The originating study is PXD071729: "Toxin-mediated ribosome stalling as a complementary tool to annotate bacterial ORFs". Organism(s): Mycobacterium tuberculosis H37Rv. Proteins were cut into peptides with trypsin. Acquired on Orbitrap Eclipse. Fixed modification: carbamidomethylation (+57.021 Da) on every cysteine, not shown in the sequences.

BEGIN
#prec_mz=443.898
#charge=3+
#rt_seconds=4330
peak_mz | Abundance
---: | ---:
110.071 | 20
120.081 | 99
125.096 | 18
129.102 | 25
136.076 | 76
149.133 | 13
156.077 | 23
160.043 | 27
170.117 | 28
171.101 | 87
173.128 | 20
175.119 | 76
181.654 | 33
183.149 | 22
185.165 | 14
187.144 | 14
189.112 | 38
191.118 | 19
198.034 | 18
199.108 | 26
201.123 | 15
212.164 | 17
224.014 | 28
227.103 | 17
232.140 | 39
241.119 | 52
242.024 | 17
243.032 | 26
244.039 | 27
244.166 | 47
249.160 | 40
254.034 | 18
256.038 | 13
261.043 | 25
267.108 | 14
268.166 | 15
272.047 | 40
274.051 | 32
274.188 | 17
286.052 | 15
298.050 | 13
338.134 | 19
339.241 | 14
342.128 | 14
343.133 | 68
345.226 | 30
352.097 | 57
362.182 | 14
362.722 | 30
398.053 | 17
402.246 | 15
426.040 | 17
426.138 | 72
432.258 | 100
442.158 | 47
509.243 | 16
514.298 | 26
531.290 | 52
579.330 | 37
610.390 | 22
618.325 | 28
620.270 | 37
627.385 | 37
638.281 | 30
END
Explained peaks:
m/z 432.258: y4+
m/z 120.081: immonium F
m/z 175.119: y1+
m/z 579.330: y5+
m/z 620.270: b5-H2O+
m/z 638.281: b5+
m/z 345.226: y3+
m/z 110.071: immonium H
m/z 274.188: y2+
m/z 362.182: b3-H2O+
Call: ELHEELFSAVR (0.99)
Modifications: none; Theoretical neutral mass: 1328.6725 Da; Backbone bonds with an ion: 6 of 10; Neutral mass: 1328.672 Da; Order not shown by the fragments: E1-E5